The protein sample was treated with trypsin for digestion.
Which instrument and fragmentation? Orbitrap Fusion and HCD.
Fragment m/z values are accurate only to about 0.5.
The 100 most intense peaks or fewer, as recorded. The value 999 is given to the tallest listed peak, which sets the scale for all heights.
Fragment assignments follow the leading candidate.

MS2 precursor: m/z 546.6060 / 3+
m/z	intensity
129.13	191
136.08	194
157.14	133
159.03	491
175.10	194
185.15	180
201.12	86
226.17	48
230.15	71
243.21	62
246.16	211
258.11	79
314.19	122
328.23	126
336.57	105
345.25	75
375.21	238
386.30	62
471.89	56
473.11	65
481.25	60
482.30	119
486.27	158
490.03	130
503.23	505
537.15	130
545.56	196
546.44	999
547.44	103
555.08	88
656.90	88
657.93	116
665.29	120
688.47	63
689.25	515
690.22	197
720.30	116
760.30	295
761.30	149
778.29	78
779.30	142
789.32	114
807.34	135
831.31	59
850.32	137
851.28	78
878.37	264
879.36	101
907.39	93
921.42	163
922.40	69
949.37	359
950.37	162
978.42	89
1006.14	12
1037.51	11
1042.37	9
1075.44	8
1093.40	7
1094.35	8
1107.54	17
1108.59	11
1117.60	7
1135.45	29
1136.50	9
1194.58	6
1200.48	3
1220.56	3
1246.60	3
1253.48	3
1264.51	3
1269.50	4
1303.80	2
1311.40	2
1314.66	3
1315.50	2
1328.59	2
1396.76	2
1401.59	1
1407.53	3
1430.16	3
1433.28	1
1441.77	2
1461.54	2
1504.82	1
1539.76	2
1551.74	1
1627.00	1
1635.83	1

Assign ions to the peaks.
689.25 is y5, 503.23 is y4, 159.03 is immonium W, 949.37 is b9, 760.30 is y6, 878.37 is b8, 375.21 is y3, 246.16 is y2, 690.22 is y5 iso1, 136.08 is immonium Y, 175.10 is y1, 950.37 is b9 iso1, 761.30 is y6 iso1, 807.34 is b7, 157.14 is y1-H2O, 720.30 is b6, 789.32 is b7-H2O, 879.36 is b8 iso1, 345.25 is y5²⁺, 473.11 is b4-NH3, 688.47 is y12²⁺, 831.31 is y7, 1135.45 is b10, 1107.54 is a10, 1136.50 is b10 iso1

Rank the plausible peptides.
VYRATESAAWQEAR
Confidence: 99%

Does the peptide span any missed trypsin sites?
No cut occurred after R3, so the count is 1.

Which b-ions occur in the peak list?
b6, b7, b8, b9 and b10.

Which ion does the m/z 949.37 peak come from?
Ion b9 is the peak at m/z 949.37: the first 9 residues (VYRATESAA), charge 1+.